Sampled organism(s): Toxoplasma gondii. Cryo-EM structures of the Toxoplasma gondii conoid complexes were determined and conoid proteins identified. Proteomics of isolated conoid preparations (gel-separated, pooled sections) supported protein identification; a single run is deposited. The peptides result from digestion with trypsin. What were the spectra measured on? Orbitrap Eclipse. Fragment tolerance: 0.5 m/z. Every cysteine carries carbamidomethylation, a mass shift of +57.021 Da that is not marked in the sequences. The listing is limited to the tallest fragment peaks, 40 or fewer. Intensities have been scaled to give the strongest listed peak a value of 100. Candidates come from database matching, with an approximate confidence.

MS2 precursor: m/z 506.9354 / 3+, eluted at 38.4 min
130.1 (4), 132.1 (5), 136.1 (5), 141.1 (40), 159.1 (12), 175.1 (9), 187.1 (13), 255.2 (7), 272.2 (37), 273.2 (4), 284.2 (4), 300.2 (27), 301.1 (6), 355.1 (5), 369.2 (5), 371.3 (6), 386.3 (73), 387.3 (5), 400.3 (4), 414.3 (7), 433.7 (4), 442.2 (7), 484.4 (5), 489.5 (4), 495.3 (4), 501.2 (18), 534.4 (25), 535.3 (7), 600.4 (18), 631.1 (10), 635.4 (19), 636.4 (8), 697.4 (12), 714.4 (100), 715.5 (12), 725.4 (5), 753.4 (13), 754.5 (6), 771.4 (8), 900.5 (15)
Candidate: EEIRENITYVPR (almost certain)
Mods: none
Monoisotopic mass: 1517.7838 Da
Backbone bonds with an ion: 7 of 11
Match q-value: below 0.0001
Protein match: Alveolin domain containing intermediate filament IMC15 (ALV5, A0A125YIK3)
Protein positions: 405-416
Protein's organism: Toxoplasma gondii
Assigned peaks: 136.1 immonium Y, 175.1 y1, 255.2 y2-NH3, 272.2 y2, 371.3 y3, 386.3 b6 2+, 433.7 b7-H2O 2+, 484.4 b8-H2O 2+, 501.2 parent-H2O 3+, 534.4 y4, 535.3 y4 M+1, 631.1 y10 2+, 635.4 y5, 636.4 y5 M+1, 753.4 b6-H2O, 754.5 b6-H2O M+1, 771.4 b6